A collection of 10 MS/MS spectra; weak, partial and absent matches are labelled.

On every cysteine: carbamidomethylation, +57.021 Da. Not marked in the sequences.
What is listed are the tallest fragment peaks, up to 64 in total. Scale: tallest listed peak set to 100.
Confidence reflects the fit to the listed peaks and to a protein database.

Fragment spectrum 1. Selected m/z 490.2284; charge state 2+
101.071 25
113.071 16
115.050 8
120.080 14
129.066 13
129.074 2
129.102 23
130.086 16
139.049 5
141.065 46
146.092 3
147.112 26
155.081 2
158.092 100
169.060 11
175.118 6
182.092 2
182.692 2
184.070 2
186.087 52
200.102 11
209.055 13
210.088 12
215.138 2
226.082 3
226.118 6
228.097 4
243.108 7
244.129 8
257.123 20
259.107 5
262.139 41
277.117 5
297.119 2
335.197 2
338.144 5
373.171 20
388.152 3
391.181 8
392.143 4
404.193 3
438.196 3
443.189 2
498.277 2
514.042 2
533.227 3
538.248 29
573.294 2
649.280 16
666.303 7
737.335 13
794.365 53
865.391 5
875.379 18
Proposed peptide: NAGAQFEDK
Posterior probability: 0.99
Explained intensity: 73%
Measured neutral mass: 978.442 Da
Order not shown by the fragments: N1-A2
Fragment assignments:
101.071 25 immonium Q
113.071 16 ?
115.050 8 ?
120.080 14 immonium F
129.066 13 AG internal
129.074 2 ?
129.102 23 y1-H2O+
130.086 16 y1-NH3+
139.049 5 ?
141.065 46 ?
146.092 3 ?
147.112 26 y1+
155.081 2 ?
158.092 100 a2+
169.060 11 b2-NH3+
175.118 6 ?
182.092 2 ?
182.692 2 ?
184.070 2 ?
186.087 52 b2+
200.102 11 AQ internal
209.055 13 ?
210.088 12 ?
215.138 2 ?
226.082 3 b3-NH3+
226.118 6 ?
228.097 4 ?
243.108 7 b3+
244.129 8 y2-H2O+
257.123 20 GAQ internal
259.107 5 FE-H2O internal
262.139 41 y2+
277.117 5 FE internal
297.119 2 b4-NH3+
335.197 2 ?
338.144 5 ?
373.171 20 y3-H2O+
388.152 3 ?
391.181 8 y3+
392.143 4 FED internal
404.193 3 GAQF internal
438.196 3 ?
443.189 2 ?
498.277 2 ?
514.042 2 ?
533.227 3 ?
538.248 29 y4+
573.294 2 ?
649.280 16 y5-NH3+
666.303 7 y5+
737.335 13 ?
794.365 53 y7+
865.391 5 ?
875.379 18 ?

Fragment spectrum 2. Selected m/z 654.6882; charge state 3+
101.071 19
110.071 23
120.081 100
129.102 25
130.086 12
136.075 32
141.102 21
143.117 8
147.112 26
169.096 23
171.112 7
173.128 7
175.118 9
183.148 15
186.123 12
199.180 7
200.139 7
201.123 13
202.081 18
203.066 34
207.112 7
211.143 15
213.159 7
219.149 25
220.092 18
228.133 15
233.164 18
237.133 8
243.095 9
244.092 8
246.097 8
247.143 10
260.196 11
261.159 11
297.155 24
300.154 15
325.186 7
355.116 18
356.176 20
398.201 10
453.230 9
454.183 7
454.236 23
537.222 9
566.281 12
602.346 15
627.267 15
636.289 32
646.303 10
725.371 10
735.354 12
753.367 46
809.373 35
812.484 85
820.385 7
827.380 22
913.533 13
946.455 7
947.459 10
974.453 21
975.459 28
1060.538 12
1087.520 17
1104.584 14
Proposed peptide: GCHVTVVPAQTPINEVLK
Posterior probability: 0.90
Explained intensity: 35%
Measured neutral mass: 1961.043 Da
Order not shown by the fragments: G1-H3, T5-V7, P8-Q10, P12-I13, N14-V16
Fragment assignments:
101.071 19 immonium Q
110.071 23 immonium H
120.081 100 ?
129.102 25 y1-H2O+
130.086 12 y1-NH3+
136.075 32 ?
141.102 21 ?
143.117 8 ?
147.112 26 y1+
169.096 23 ?
171.112 7 ?
173.128 7 ?
175.118 9 ?
183.148 15 ?
186.123 12 ?
199.180 7 ?
200.139 7 ?
201.123 13 ?
202.081 18 ?
203.066 34 ?
207.112 7 ?
211.143 15 ?
213.159 7 ?
219.149 25 ?
220.092 18 ?
228.133 15 ?
233.164 18 ?
237.133 8 ?
243.095 9 ?
244.092 8 ?
246.097 8 ?
247.143 10 ?
260.196 11 y2+
261.159 11 ?
297.155 24 PAQ internal
300.154 15 ?
325.186 7 PIN internal
355.116 18 b3+
356.176 20 ?
398.201 10 PAQT internal
453.230 9 ?
454.183 7 b4+
454.236 23 ?
537.222 9 b5-H2O+
566.281 12 ?
602.346 15 y5+
627.267 15 ?
636.289 32 b6-H2O+
646.303 10 ?
725.371 10 a7+
735.354 12 b7-H2O+
753.367 46 b7+
809.373 35 ?
812.484 85 y7+
820.385 7 ?
827.380 22 ?
913.533 13 y8+
946.455 7 ?
947.459 10 ?
974.453 21 ?
975.459 28 ?
1060.538 12 ?
1087.520 17 ?
1104.584 14 ?

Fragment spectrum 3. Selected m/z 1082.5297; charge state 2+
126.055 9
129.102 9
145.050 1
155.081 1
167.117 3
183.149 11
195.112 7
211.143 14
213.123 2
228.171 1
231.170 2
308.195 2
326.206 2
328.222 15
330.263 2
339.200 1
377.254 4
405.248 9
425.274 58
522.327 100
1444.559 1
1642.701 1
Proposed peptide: GEVKPIQM(ox)DDGEEPTPPPIV
Posterior probability: 0.60
Measured neutral mass: 2163.045 Da
Fragment assignments:
126.055 9 ?
129.102 9 ?
145.050 1 ?
155.081 1 ?
167.117 3 PP-CO internal
183.149 11 PI-CO internal
195.112 7 PP internal
211.143 14 PI internal
213.123 2 ?
228.171 1 VK internal
231.170 2 y2+
308.195 2 PPI internal
326.206 2 ?
328.222 15 y3+
330.263 2 ?
339.200 1 PIQ internal
377.254 4 ?
405.248 9 PPPI internal
425.274 58 y4+
522.327 100 y5+
1444.559 1 ?
1642.701 1 ?

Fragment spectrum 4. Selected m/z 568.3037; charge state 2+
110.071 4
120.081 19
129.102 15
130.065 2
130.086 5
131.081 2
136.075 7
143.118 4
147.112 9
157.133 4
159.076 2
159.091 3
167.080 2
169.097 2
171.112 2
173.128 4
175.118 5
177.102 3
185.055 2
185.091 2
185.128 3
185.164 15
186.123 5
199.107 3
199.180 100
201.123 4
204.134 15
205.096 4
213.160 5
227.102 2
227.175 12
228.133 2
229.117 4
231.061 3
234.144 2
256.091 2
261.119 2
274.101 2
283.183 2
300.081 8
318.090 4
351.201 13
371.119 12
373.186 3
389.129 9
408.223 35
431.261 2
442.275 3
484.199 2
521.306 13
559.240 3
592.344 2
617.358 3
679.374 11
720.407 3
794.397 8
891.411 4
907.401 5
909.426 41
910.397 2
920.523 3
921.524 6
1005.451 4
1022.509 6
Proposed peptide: LIDDSAIGFGK
Posterior probability: 0.99
Explained intensity: 76%
Measured neutral mass: 1134.593 Da
Order not shown by the fragments: none
Fragment assignments:
110.071 4 ?
120.081 19 immonium F
129.102 15 y1-H2O+
130.065 2 ?
130.086 5 y1-NH3+
131.081 2 SA-CO internal
136.075 7 ?
143.118 4 IG-CO internal
147.112 9 y1+
157.133 4 AI-CO internal
159.076 2 SA internal
159.091 3 ?
167.080 2 ?
169.097 2 ?
171.112 2 IG internal
173.128 4 ?
175.118 5 ?
177.102 3 GF-CO internal
185.055 2 ?
185.091 2 ?
185.128 3 AI internal
185.164 15 ?
186.123 5 y2-H2O+
199.107 3 ?
199.180 100 a2+
201.123 4 ID-CO internal
204.134 15 y2+
205.096 4 GF internal
213.160 5 ?
227.102 2 ?
227.175 12 b2+
228.133 2 ?
229.117 4 ID internal
231.061 3 DD internal
234.144 2 ?
256.091 2 DSA-H2O internal
261.119 2 ?
274.101 2 DSA internal
283.183 2 ?
300.081 8 DDS-H2O internal
318.090 4 DDS internal
351.201 13 y3+
371.119 12 ?
373.186 3 ?
389.129 9 DDSA internal
408.223 35 y4+
431.261 2 ?
442.275 3 ?
484.199 2 ?
521.306 13 y5+
559.240 3 ?
592.344 2 y6+
617.358 3 ?
679.374 11 y7+
720.407 3 ?
794.397 8 y8+
891.411 4 y9-H2O+
907.401 5 ?
909.426 41 y9+
910.397 2 ?
920.523 3 ?
921.524 6 ?
1005.451 4 ?
1022.509 6 y10+

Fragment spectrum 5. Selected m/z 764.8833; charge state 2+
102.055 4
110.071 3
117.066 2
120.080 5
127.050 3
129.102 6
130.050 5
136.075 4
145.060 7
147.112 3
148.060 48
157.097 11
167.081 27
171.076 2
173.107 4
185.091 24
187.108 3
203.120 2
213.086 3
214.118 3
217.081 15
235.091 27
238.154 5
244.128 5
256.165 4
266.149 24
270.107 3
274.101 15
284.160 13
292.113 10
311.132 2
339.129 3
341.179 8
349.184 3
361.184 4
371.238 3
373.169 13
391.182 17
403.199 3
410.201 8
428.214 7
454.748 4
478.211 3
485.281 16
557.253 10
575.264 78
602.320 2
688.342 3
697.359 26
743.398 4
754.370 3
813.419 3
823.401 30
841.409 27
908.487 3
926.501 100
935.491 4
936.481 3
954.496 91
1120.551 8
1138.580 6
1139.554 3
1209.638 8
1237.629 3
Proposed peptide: RTINPDGSIPSVGSE
Posterior probability: 0.99
Explained intensity: 87%
Measured neutral mass: 1527.752 Da
Order not shown by the fragments: R1-I3, P5-D6, G7-S8
Fragment assignments:
102.055 4 immonium E
110.071 3 ?
117.066 2 GS-CO internal
120.080 5 ?
127.050 3 GS-H2O internal
129.102 6 VG-CO internal
130.050 5 y1-H2O+
136.075 4 ?
145.060 7 GS internal
147.112 3 ?
148.060 48 y1+
157.097 11 VG internal
167.081 27 PS-H2O internal
171.076 2 ?
173.107 4 ?
185.091 24 PS internal
187.108 3 SV internal
203.120 2 ?
213.086 3 PD internal
214.118 3 ?
217.081 15 y2-H2O+
235.091 27 y2+
238.154 5 ?
244.128 5 SVG internal
256.165 4 ?
266.149 24 PSV-H2O internal
270.107 3 PDG internal
274.101 15 y3-H2O+
284.160 13 PSV internal
292.113 10 y3+
311.132 2 ?
339.129 3 ?
341.179 8 PSVG internal
349.184 3 ?
361.184 4 ?
371.238 3 b3+
373.169 13 y4-H2O+
391.182 17 y4+
403.199 3 ?
410.201 8 ?
428.214 7 PSVGS internal
454.748 4 ?
478.211 3 y5+
485.281 16 b4+
557.253 10 y6-H2O+
575.264 78 y6+
602.320 2 ?
688.342 3 y7+
697.359 26 b6+
743.398 4 ?
754.370 3 ?
813.419 3 a8+
823.401 30 b8-H2O+
841.409 27 b8+
908.487 3 ?
926.501 100 a9+
935.491 4 ?
936.481 3 b9-H2O+
954.496 91 b9+
1120.551 8 ?
1138.580 6 b11+
1139.554 3 ?
1209.638 8 ?
1237.629 3 ?

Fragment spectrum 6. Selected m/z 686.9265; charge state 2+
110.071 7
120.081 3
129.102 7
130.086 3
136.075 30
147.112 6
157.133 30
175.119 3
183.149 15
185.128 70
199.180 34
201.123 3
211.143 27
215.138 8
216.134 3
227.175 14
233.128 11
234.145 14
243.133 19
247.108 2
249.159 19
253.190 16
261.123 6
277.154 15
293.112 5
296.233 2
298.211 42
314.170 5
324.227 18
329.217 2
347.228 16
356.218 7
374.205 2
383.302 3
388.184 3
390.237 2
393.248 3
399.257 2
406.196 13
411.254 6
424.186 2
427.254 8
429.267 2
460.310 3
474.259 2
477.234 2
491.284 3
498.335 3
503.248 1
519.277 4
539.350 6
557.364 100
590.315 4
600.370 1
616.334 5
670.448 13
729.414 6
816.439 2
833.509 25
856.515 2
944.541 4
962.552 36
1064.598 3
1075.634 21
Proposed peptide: LAIIEYIPLLSK
Posterior probability: 0.99
Explained intensity: 86%
Protein match: Protein phosphatase 2A structural subunit (DASC09_000240, A0AAV5QED0)
Measured neutral mass: 1371.838 Da
Order not shown by the fragments: L1-A2
Fragment assignments:
110.071 7 ?
120.081 3 ?
129.102 7 y1-H2O+
130.086 3 y1-NH3+
136.075 30 immonium Y
147.112 6 y1+
157.133 30 a2+
175.119 3 ?
183.149 15 IP-CO internal
185.128 70 b2+
199.180 34 II-CO internal
201.123 3 LS internal
211.143 27 IP internal
215.138 8 IE-CO internal
216.134 3 y2-H2O+
227.175 14 II internal
233.128 11 ?
234.145 14 y2+
243.133 19 IE internal
247.108 2 ?
249.159 19 YI-CO internal
253.190 16 ?
261.123 6 ?
277.154 15 YI internal
293.112 5 EY internal
296.233 2 ?
298.211 42 b3+
314.170 5 ?
324.227 18 IPL internal
329.217 2 y3-H2O+
347.228 16 y3+
356.218 7 IIE internal
374.205 2 YIP internal
383.302 3 ?
388.184 3 IEY-H2O internal
390.237 2 ?
393.248 3 ?
399.257 2 ?
406.196 13 IEY internal
411.254 6 ?
424.186 2 ?
427.254 8 AIIE internal
429.267 2 ?
460.310 3 y4+
474.259 2 ?
477.234 2 ?
491.284 3 ?
498.335 3 ?
503.248 1 EYIP internal
519.277 4 IIEY internal
539.350 6 y5-H2O+
557.364 100 y5+
590.315 4 ?
600.370 1 ?
616.334 5 ?
670.448 13 y6+
729.414 6 ?
816.439 2 ?
833.509 25 y7+
856.515 2 ?
944.541 4 y8-H2O+
962.552 36 y8+
1064.598 3 ?
1075.634 21 y9+

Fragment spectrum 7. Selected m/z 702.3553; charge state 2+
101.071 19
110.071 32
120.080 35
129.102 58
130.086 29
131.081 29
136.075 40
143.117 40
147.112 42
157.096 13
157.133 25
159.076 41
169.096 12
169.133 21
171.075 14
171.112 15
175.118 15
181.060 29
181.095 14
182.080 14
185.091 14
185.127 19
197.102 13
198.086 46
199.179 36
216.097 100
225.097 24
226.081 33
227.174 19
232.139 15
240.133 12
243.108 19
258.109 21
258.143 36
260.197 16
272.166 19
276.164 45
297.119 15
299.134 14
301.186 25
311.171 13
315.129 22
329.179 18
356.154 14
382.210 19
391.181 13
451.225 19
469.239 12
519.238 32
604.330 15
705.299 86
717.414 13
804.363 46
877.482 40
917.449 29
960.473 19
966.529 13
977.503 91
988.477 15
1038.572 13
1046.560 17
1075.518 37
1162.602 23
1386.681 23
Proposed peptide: SAGLSALVGEGADEK
Posterior probability: 0.99
Explained intensity: 44%
Measured neutral mass: 1402.696 Da
Order not shown by the fragments: S1-A2, G9-E10, G11-A12, D13-E14
Fragment assignments:
101.071 19 ?
110.071 32 ?
120.080 35 ?
129.102 58 y1-H2O+
130.086 29 y1-NH3+
131.081 29 a2+
136.075 40 ?
143.117 40 ?
147.112 42 y1+
157.096 13 ?
157.133 25 ?
159.076 41 b2+
169.096 12 ?
169.133 21 ?
171.075 14 ?
171.112 15 ?
175.118 15 ?
181.060 29 ?
181.095 14 ?
182.080 14 ?
185.091 14 ?
185.127 19 ?
197.102 13 ?
198.086 46 b3-H2O+
199.179 36 ?
216.097 100 b3+
225.097 24 ?
226.081 33 ?
227.174 19 ?
232.139 15 ?
240.133 12 ?
243.108 19 ?
258.109 21 EGA internal
258.143 36 y2-H2O+
260.197 16 ?
272.166 19 ?
276.164 45 ?
297.119 15 ?
299.134 14 ?
301.186 25 a4+
311.171 13 b4-H2O+
315.129 22 GEGA internal
329.179 18 b4+
356.154 14 ?
382.210 19 ?
391.181 13 y3+
451.225 19 ?
469.239 12 b6-H2O+
519.238 32 y5+
604.330 15 ?
705.299 86 y7+
717.414 13 ?
804.363 46 y8+
877.482 40 ?
917.449 29 y9+
960.473 19 ?
966.529 13 ?
977.503 91 ?
988.477 15 y10+
1038.572 13 ?
1046.560 17 ?
1075.518 37 y11+
1162.602 23 ?
1386.681 23 ?

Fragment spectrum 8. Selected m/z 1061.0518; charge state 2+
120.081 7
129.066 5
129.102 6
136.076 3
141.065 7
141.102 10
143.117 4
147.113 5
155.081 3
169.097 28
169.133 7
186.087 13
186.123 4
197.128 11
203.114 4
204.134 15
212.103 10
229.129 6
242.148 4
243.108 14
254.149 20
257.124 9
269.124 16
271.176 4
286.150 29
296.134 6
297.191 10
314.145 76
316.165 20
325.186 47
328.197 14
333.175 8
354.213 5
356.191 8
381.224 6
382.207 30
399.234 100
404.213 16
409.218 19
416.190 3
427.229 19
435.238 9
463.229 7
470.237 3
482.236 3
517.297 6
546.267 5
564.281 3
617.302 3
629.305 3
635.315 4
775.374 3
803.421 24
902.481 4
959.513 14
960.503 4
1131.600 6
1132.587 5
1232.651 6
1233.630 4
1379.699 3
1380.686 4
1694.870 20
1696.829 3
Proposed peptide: AGGAGIPAFFTATGVGTQIAEGK
Posterior probability: 0.99
Explained intensity: 61%
Measured neutral mass: 2120.089 Da
Order not shown by the fragments: A1-G2, P7-F10, A12-T13, G14-V15, G16-Q18
Fragment assignments:
120.081 7 immonium F
129.066 5 b2+
129.102 6 y1-H2O+
136.076 3 ?
141.065 7 ?
141.102 10 ?
143.117 4 ?
147.113 5 y1+
155.081 3 ?
169.097 28 ?
169.133 7 ?
186.087 13 b3+
186.123 4 y2-H2O+
197.128 11 ?
203.114 4 ?
204.134 15 y2+
212.103 10 ?
229.129 6 a4+
242.148 4 AGI internal
243.108 14 GGAG internal
254.149 20 ?
257.124 9 b4+
269.124 16 ?
271.176 4 ?
286.150 29 a5+
296.134 6 b5-H2O+
297.191 10 ?
314.145 76 b5+
316.165 20 PAF internal
325.186 47 ?
328.197 14 ?
333.175 8 y3+
354.213 5 ?
356.191 8 ?
381.224 6 ?
382.207 30 ?
399.234 100 a6+
404.213 16 y4+
409.218 19 b6-H2O+
416.190 3 ?
427.229 19 b6+
435.238 9 ?
463.229 7 PAFF internal
470.237 3 ?
482.236 3 ?
517.297 6 y5+
546.267 5 ?
564.281 3 PAFFT internal
617.302 3 ?
629.305 3 ?
635.315 4 PAFFTA internal
775.374 3 ?
803.421 24 y8+
902.481 4 ?
959.513 14 y10+
960.503 4 ?
1131.600 6 y12+
1132.587 5 ?
1232.651 6 y13+
1233.630 4 ?
1379.699 3 ?
1380.686 4 ?
1694.870 20 y17+
1696.829 3 ?

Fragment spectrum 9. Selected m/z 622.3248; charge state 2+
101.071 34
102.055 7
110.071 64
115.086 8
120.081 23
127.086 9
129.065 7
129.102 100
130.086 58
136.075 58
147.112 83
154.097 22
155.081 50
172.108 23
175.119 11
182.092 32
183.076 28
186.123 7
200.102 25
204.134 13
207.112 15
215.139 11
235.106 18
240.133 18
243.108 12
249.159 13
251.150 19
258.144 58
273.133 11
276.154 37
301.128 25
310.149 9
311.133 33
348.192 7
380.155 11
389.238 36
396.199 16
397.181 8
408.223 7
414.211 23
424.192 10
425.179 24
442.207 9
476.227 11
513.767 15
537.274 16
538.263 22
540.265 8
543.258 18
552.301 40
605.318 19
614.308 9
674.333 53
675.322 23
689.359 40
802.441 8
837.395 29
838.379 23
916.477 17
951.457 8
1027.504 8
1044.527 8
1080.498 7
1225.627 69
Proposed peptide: QAQNIHYLEK
Posterior probability: 0.99
Explained intensity: 73%
Measured neutral mass: 1242.635 Da
Order not shown by the fragments: Q1-A2
Fragment assignments:
101.071 34 a1+
102.055 7 immonium E
110.071 64 immonium H
115.086 8 ?
120.081 23 ?
127.086 9 ?
129.065 7 ?
129.102 100 y1-H2O+
130.086 58 y1-NH3+
136.075 58 immonium Y
147.112 83 y1+
154.097 22 ?
155.081 50 ?
172.108 23 a2+
175.119 11 ?
182.092 32 b2-H2O+
183.076 28 b2-NH3+
186.123 7 ?
200.102 25 b2+
204.134 13 ?
207.112 15 ?
215.139 11 ?
235.106 18 ?
240.133 18 ?
243.108 12 QN internal
249.159 13 ?
251.150 19 IH internal
258.144 58 y2-H2O+
273.133 11 HY-CO internal
276.154 37 y2+
301.128 25 HY internal
310.149 9 b3-H2O+
311.133 33 b3-NH3+
348.192 7 ?
380.155 11 ?
389.238 36 y3+
396.199 16 ?
397.181 8 ?
408.223 7 ?
414.211 23 a4+
424.192 10 b4-H2O+
425.179 24 b4-NH3+
442.207 9 b4+
476.227 11 ?
513.767 15 y8-H2O++
537.274 16 b5-H2O+
538.263 22 b5-NH3+
540.265 8 b9-H2O++
543.258 18 ?
552.301 40 y4+
605.318 19 ?
614.308 9 ?
674.333 53 b6-H2O+
675.322 23 b6-NH3+
689.359 40 y5+
802.441 8 y6+
837.395 29 b7-H2O+
838.379 23 b7-NH3+
916.477 17 y7+
951.457 8 b8-NH3+
1027.504 8 ?
1044.527 8 ?
1080.498 7 b9-NH3+
1225.627 69 ?

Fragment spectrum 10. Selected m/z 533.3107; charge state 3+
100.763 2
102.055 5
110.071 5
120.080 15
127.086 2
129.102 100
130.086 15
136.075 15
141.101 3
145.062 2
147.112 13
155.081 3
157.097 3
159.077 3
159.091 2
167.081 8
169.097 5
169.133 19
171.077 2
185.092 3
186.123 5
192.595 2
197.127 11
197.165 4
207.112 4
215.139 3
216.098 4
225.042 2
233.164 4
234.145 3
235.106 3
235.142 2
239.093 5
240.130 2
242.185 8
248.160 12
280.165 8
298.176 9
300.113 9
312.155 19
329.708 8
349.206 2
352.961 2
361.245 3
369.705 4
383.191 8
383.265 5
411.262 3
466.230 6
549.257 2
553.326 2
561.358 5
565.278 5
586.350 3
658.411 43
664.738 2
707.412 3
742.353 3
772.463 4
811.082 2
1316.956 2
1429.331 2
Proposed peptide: LKPVDATTNPSLITK
Posterior probability: 0.99
Explained intensity: 55%
Measured neutral mass: 1596.910 Da
Order not shown by the fragments: L1-K2, P3-N9, S11-L12
Fragment assignments:
100.763 2 ?
102.055 5 ?
110.071 5 ?
120.080 15 ?
127.086 2 ?
129.102 100 y1-H2O+
130.086 15 y1-NH3+
136.075 15 ?
141.101 3 ?
145.062 2 ?
147.112 13 y1+
155.081 3 ?
157.097 3 ?
159.077 3 ?
159.091 2 ?
167.081 8 ?
169.097 5 ?
169.133 19 ?
171.077 2 ?
185.092 3 ?
186.123 5 ?
192.595 2 ?
197.127 11 ?
197.165 4 ?
207.112 4 ?
215.139 3 ?
216.098 4 ?
225.042 2 ?
233.164 4 ?
234.145 3 ?
235.106 3 ?
235.142 2 ?
239.093 5 ?
240.130 2 ?
242.185 8 b2+
248.160 12 y2+
280.165 8 PSL-H2O internal
298.176 9 PSL internal
300.113 9 ?
312.155 19 PVD internal
329.708 8 y6++
349.206 2 ?
352.961 2 ?
361.245 3 y3+
369.705 4 ?
383.191 8 PVDA internal
383.265 5 ?
411.262 3 PSLI internal
466.230 6 ?
549.257 2 ?
553.326 2 ?
561.358 5 y5+
565.278 5 ?
586.350 3 ?
658.411 43 y6+
664.738 2 ?
707.412 3 b7-H2O+
742.353 3 ?
772.463 4 ?
811.082 2 ?
1316.956 2 ?
1429.331 2 ?

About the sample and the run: Proteins were subjected to digestion with trypsin. The mass spectrometer used for acquisition was Q Exactive. These are deconvoluted peaks, so an ion of higher charge, the precursor included, can appear at its 1+ m/z.